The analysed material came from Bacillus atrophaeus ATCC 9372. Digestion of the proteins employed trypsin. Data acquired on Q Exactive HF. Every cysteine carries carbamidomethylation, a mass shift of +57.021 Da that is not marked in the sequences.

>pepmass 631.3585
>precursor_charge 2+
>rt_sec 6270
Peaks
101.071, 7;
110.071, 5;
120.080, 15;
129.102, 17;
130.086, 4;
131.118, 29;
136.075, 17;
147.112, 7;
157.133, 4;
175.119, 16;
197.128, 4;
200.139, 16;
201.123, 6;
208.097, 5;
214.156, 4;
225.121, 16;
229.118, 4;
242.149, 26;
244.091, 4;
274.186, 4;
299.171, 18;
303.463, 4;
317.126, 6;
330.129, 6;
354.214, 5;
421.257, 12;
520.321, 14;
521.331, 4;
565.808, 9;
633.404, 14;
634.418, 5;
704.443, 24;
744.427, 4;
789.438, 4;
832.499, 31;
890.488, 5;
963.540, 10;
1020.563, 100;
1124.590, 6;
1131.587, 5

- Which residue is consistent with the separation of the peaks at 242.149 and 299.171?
  Peak-to-peak difference 57.022; matches glycine (G), residue mass 57.021.

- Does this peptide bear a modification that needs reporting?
  None.

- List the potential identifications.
  * LQGMQALVFVR	very strong, 99%

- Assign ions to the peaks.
  175.12 -> y1; 274.19 -> y2; 421.26 -> y3; 520.32 -> y4; 633.40 -> y5; 704.44 -> y6; 832.50 -> y7; 963.54 -> y8; 1020.56 -> y9; 242.15 -> b2; 299.17 -> b3; 1131.59 -> y10-NH3; 225.12 -> b2-NH3; 214.16 -> a2; 317.13 -> internal QGM; 101.07 -> immonium Q; 120.08 -> immonium F

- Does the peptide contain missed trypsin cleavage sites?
  There are none.

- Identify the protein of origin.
  ATP-dependent RNA helicase (BATR1942_01310, A0ABM5LTU3), residues 239 to 249.

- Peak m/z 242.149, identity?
  Peak at m/z 242.149, assigned b2: the first 2 residues (LQ), charge 1+.